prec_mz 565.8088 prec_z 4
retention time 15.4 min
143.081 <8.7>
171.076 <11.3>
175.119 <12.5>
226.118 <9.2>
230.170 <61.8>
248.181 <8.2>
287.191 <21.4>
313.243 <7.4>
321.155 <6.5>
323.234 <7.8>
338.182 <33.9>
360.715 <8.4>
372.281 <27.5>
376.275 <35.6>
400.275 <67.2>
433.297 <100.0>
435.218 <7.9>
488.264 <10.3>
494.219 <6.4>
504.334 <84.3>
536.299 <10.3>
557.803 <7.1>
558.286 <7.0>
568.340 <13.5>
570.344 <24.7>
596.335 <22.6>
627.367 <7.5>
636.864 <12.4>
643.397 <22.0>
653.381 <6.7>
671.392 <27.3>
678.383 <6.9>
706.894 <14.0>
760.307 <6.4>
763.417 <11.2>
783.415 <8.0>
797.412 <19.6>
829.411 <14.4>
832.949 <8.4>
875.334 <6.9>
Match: (+229.16)-GLP(+15.99)GTP(+15.99)GM(+15.99)SGRP(+15.99)GAAGVAGK(+229.16)
Reliability: 40%
Measured neutral mass: 2259.206 Da
Peak identities:
143.081 <8.7> <AA internal>
171.076 <11.3> <P(+15.99)G internal>
175.119 <12.5> <?>
226.118 <9.2> <?>
230.170 <61.8> <cleaved tag>
248.181 <8.2> <?>
287.191 <21.4> <b1>
313.243 <7.4> <?>
321.155 <6.5> <?>
323.234 <7.8> <?>
338.182 <33.9> <?>
360.715 <8.4> <?>
372.281 <27.5> <a2>
376.275 <35.6> <y1>
400.275 <67.2> <b2>
433.297 <100.0> <y2>
435.218 <7.9> <?>
488.264 <10.3> <?>
494.219 <6.4> <?>
504.334 <84.3> <y3>
536.299 <10.3> <?>
557.803 <7.1> <?>
558.286 <7.0> <?>
568.340 <13.5> <?>
570.344 <24.7> <b4>
596.335 <22.6> <?>
627.367 <7.5> <?>
636.864 <12.4> <y12^2+>
643.397 <22.0> <y5-17>
653.381 <6.7> <b5-18>
671.392 <27.3> <b5>
678.383 <6.9> <?>
706.894 <14.0> <?>
760.307 <6.4> <?>
763.417 <11.2> <?>
783.415 <8.0> <?>
797.412 <19.6> <?>
829.411 <14.4> <b16^2+>
832.949 <8.4> <?>
875.334 <6.9> <?>

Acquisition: Sample organism: Haliotis discus hannai. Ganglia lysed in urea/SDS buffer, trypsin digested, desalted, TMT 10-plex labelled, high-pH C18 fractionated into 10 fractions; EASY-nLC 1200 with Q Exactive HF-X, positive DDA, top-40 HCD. Recorded for this sample: run type: fraction series; material: cerebral ganglion; time of day: 00:00 (group D) and 12:00 (group L) mixed in TMT set. The peptides result from digestion with trypsin. The peptide ions were fragmented by HCD.